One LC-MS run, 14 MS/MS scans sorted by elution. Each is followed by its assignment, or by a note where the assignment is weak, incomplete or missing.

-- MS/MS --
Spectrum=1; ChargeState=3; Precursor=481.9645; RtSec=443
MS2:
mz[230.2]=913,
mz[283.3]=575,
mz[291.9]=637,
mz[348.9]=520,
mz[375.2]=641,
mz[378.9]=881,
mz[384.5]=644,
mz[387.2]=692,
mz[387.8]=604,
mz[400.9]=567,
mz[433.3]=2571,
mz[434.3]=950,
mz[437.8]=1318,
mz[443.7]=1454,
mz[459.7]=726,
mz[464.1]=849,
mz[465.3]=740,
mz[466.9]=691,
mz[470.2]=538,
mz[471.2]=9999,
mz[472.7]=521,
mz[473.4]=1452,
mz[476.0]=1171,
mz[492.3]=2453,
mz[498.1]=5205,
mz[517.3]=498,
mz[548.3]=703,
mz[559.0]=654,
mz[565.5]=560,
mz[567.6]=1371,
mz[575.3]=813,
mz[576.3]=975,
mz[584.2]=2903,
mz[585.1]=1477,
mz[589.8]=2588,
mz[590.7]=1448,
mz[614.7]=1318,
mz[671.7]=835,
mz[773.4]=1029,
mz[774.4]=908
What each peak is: nothing assigned
Proposed sequence: unknown

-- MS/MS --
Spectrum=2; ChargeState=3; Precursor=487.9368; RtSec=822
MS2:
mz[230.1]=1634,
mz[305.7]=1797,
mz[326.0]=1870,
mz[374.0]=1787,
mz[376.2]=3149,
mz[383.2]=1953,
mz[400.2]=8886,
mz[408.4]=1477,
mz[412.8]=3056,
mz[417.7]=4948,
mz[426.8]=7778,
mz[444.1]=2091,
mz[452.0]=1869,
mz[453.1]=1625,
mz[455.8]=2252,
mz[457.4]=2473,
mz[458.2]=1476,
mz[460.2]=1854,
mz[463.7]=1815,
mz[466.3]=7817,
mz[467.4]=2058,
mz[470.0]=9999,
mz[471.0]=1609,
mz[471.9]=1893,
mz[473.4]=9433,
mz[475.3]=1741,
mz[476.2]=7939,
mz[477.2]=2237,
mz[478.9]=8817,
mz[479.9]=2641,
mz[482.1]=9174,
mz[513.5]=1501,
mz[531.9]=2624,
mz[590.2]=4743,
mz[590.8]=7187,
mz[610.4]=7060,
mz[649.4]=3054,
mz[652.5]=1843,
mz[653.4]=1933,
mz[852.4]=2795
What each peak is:
ion	m/z
y1	376.2
y3	610.4
y3++	305.7
y5++	463.7
y6++	531.9
b2	400.2
b4++	383.2
b5	852.4
b5++	426.8
y7+++ or b4-H2O++	374.0
precursor-H2O+++	482.1
Proposed sequence: [TMT6plex]-LGHC[Nethylmaleimide]SFSK[TMT6plex] (prob. 45%) or something unlisted (prob. 55%)

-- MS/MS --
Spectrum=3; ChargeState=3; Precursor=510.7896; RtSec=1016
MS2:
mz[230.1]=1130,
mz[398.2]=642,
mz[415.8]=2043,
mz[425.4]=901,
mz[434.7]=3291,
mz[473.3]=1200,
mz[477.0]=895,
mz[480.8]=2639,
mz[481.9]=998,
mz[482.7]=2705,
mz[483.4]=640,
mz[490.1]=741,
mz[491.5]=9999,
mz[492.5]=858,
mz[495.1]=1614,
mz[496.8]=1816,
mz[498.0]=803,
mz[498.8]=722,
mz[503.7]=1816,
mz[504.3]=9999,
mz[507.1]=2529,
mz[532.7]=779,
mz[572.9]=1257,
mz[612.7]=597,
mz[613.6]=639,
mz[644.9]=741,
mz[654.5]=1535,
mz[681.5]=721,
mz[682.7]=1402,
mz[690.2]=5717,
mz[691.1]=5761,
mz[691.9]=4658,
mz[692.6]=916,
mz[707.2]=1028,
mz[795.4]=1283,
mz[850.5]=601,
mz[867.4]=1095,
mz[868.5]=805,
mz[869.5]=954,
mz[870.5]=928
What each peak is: nothing assigned
Proposed sequence: not identified

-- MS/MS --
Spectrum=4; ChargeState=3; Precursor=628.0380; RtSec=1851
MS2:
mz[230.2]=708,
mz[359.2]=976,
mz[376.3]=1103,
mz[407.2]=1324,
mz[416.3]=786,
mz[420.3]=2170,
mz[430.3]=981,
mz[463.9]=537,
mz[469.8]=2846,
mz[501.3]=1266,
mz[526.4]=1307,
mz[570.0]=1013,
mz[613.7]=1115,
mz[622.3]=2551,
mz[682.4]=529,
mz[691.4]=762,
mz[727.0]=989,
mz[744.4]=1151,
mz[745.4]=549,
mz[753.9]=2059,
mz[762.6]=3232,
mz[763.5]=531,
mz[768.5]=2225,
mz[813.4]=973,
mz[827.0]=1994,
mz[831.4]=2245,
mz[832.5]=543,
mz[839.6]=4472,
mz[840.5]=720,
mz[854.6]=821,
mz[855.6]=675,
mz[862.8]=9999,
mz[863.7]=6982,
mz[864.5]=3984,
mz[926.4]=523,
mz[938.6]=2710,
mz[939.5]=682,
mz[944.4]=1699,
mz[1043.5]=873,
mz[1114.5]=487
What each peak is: nothing assigned
Proposed sequence: not identified

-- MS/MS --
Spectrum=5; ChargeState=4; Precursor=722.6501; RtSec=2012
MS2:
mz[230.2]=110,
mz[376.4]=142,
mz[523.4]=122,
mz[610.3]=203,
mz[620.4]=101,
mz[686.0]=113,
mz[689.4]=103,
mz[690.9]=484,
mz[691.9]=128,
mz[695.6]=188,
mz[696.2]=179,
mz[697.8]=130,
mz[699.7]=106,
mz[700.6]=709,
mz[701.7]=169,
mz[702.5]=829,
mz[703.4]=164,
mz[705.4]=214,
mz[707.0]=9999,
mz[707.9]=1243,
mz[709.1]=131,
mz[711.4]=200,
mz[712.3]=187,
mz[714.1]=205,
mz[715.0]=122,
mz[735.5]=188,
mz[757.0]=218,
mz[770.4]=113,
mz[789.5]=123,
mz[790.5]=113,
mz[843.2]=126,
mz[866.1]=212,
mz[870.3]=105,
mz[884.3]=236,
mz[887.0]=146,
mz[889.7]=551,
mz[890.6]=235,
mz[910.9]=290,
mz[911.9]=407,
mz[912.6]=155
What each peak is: nothing assigned
Proposed sequence: no reliable match

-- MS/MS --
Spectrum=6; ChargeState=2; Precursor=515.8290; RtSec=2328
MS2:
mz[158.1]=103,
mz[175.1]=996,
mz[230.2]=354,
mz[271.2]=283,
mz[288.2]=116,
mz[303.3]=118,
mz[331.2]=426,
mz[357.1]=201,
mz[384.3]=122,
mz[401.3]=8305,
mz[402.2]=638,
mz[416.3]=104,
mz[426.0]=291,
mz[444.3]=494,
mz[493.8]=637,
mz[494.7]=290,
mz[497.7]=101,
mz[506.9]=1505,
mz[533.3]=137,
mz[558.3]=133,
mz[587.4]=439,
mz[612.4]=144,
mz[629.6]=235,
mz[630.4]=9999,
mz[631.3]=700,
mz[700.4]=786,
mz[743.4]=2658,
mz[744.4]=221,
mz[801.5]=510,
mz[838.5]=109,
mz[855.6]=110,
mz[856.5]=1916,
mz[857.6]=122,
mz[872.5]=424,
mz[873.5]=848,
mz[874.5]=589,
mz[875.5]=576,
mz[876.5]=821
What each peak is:
ion	m/z
y1	175.1
y2	288.2
y3	401.3
y5	587.4
y6	700.4
b1	331.2
b2	444.3
b4	630.4
b5	743.4
b6	856.5
y2-NH3	271.2
b4-H2O	612.4
b6-H2O	838.5
a2	416.3
precursor-H2O++	506.9
y3 isotope	402.2
b4 isotope	631.3
b5 isotope	744.4
b6 isotope	857.6
Proposed sequence: [TMT6plex]-TIADIIR (prob. 80%) or something unlisted (prob. 20%)

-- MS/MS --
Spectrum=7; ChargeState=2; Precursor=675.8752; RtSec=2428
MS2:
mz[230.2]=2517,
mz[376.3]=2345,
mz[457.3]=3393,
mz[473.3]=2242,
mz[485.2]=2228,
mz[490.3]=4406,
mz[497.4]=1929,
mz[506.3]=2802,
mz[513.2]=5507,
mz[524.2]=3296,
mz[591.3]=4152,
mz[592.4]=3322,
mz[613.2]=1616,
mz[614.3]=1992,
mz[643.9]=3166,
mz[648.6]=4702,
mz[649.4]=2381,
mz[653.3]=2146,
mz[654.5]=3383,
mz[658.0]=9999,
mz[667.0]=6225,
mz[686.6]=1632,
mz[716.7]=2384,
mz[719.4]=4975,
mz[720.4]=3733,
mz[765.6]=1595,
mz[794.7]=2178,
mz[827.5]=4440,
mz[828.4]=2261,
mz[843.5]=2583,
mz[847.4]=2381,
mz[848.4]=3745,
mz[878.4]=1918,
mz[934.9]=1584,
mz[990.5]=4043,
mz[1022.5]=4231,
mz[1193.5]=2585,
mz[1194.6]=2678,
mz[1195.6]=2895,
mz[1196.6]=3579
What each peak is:
ion	m/z
y3	524.2
y4	653.3
y7	1022.5
b2	457.3
b5	827.5
b6	990.5
y3-H2O	506.3
precursor-H2O++	667.0
b5 isotope	828.4
Proposed sequence: [TMT6plex]-VQLQEYWR (prob. 75%) or something unlisted (prob. 25%)

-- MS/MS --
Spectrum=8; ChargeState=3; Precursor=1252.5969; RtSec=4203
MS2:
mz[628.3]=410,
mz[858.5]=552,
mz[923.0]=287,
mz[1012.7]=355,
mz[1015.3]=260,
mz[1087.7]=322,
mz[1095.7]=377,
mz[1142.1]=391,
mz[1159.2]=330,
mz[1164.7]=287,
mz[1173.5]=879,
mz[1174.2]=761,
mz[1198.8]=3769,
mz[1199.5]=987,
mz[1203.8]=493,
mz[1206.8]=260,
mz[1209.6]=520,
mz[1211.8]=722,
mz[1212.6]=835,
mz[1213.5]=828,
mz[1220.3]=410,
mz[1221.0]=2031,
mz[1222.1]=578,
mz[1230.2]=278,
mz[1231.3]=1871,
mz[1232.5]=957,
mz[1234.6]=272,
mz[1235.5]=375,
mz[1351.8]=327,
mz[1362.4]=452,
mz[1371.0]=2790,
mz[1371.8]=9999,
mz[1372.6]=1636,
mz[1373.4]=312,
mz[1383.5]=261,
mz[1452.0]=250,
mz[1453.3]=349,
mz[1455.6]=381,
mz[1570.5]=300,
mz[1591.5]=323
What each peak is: nothing assigned
Proposed sequence: no confident match

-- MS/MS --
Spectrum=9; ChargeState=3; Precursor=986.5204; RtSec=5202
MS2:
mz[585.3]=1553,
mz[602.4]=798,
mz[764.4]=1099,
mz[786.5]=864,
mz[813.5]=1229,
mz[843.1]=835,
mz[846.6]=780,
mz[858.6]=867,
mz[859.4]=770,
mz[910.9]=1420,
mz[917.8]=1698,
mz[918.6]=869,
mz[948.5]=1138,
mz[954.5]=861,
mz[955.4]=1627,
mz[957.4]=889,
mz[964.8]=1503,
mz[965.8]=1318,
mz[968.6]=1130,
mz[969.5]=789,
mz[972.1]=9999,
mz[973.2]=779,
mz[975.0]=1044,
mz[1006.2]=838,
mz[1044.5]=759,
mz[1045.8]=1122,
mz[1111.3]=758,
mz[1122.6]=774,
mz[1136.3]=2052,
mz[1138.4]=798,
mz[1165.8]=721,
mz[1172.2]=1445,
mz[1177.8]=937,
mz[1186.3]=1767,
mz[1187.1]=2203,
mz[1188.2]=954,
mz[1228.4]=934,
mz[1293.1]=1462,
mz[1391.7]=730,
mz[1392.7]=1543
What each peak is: nothing assigned
Proposed sequence: unassigned

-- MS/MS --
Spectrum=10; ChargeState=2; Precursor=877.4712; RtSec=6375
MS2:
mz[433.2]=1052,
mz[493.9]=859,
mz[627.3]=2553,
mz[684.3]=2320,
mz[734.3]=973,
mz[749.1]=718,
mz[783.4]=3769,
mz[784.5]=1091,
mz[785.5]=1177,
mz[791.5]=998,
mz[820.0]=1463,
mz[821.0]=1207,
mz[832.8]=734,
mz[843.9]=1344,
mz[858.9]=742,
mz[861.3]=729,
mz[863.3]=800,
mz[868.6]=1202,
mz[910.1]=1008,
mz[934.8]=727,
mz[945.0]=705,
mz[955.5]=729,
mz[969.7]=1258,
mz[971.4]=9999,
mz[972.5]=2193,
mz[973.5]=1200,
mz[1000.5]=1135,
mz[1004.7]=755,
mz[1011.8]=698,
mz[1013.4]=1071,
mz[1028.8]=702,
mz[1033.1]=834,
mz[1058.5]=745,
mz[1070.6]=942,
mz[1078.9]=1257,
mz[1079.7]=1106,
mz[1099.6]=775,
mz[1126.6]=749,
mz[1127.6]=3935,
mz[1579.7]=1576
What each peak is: nothing assigned
Proposed sequence: no confident match

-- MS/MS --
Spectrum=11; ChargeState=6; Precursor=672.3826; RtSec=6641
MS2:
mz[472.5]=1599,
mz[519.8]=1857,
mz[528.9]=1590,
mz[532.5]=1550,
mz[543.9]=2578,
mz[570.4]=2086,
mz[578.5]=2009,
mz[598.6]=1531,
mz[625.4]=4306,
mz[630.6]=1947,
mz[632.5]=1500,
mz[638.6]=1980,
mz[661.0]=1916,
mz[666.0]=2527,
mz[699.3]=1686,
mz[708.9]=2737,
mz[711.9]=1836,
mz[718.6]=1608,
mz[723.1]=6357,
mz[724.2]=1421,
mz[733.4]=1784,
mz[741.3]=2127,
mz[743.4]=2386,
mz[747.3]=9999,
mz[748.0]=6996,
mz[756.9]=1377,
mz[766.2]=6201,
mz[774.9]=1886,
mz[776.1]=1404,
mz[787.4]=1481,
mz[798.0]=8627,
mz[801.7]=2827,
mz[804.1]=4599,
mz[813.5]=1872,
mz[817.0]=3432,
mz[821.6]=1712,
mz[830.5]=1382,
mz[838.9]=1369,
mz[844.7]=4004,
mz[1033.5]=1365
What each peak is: nothing assigned
Proposed sequence: unknown

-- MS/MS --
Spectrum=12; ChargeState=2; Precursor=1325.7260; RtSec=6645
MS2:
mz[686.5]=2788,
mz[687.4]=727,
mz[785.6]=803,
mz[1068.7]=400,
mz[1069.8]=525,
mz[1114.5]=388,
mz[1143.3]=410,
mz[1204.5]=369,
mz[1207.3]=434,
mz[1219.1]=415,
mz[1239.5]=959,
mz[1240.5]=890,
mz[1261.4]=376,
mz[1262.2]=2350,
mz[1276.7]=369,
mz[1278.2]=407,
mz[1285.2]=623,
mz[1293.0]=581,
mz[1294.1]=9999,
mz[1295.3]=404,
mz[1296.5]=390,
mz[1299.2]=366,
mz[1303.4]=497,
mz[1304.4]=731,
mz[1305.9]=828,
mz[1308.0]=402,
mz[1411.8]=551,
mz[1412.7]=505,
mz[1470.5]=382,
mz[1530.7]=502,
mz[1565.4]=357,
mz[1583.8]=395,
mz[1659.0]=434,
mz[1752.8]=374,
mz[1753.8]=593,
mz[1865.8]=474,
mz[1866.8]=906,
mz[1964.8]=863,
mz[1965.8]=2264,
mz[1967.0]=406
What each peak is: nothing assigned
Proposed sequence: no peptide assigned

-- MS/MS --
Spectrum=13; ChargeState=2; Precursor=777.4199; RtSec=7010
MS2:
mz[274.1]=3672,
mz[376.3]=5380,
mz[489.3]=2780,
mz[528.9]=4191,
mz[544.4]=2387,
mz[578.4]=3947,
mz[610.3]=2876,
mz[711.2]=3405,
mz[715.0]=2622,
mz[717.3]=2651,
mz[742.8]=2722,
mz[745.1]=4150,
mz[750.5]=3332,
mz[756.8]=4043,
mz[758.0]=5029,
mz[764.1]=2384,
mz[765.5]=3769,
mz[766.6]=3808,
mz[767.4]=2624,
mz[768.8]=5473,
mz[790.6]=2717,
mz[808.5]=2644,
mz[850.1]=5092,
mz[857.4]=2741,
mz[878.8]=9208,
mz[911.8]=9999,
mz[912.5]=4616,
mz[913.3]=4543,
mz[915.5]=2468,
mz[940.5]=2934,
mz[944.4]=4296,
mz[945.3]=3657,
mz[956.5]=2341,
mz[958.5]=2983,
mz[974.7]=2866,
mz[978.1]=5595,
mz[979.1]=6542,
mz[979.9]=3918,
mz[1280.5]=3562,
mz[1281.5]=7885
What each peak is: nothing assigned
Proposed sequence: unassigned

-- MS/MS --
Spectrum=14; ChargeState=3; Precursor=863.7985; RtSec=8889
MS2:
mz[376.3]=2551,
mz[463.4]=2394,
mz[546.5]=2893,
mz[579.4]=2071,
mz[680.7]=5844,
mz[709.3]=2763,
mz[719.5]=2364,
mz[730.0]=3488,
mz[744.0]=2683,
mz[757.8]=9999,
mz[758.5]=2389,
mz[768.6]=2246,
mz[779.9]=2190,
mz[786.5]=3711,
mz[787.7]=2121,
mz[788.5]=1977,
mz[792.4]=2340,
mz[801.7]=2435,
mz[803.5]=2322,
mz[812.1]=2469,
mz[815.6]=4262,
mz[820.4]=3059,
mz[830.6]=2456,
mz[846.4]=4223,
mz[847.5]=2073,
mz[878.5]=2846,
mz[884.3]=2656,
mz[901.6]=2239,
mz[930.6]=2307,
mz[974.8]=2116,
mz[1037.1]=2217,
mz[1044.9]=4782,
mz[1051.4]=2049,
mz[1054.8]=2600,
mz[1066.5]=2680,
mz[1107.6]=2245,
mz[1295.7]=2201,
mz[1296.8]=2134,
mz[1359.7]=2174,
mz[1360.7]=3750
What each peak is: nothing assigned
Proposed sequence: no peptide assigned

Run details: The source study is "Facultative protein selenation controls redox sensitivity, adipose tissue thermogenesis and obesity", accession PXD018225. Derived from Mus musculus. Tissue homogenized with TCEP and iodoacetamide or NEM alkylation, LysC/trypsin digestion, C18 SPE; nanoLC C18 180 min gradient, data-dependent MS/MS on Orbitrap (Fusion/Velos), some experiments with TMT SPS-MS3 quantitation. Protein cleavage by trypsin. Which instrument and fragmentation? LTQ Orbitrap Velos and CID. Fragment m/z values are accurate only to about 0.5.